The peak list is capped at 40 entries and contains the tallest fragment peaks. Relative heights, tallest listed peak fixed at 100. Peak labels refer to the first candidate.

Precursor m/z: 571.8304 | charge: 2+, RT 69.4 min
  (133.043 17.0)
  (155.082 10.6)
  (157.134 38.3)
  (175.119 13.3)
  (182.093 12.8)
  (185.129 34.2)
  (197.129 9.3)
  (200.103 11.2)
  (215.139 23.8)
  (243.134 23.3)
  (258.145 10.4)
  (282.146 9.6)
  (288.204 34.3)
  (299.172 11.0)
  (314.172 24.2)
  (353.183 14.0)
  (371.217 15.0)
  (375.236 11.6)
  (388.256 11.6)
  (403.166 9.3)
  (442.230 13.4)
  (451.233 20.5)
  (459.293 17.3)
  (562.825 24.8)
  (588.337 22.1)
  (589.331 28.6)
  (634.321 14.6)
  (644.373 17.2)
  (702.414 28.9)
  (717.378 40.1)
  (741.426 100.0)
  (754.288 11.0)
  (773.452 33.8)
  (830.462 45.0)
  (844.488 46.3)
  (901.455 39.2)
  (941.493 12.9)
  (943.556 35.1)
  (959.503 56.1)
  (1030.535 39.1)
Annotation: 175.119 is y1; 182.093 is b2-H2O; 200.103 is b2; 282.146 is b3-NH3; 299.172 is b3; 353.183 is b4-NH3; 375.236 is y3; 562.825 is precursor-H2O++; 589.331 is y5; 702.414 is y6; 773.452 is y7; 844.488 is y8; 943.556 is y9
Matches: {"QAVAAIVDTVR": "99%"}
Precursor error: +0.6 ppm
Intensity explained: 28%
Bonds covered: 7 of 10
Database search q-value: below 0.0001
Protein: Polyketide synthetase MbtD (Polyketide synthase) (mbtD, P71719)
Position in protein: 268-278
Protein's organism: Mycobacterium tuberculosis
Precursor neutral mass: 1141.646 Da
Probably mixed in: LAELEEALQK, 2+, precursor 572.32. Ions: 185.129 is b2; 314.172 is b3; 388.256 is y3; 459.293 is y4; 588.337 is y5; 717.378 is y6; 830.462 is y7; 959.503 is y8; 1030.535 is y9

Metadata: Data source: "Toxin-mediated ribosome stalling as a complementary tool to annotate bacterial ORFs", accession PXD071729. Sample organism: Mycobacterium tuberculosis H37Rv. The proteins were cleaved with trypsin. Instrument | Orbitrap Eclipse.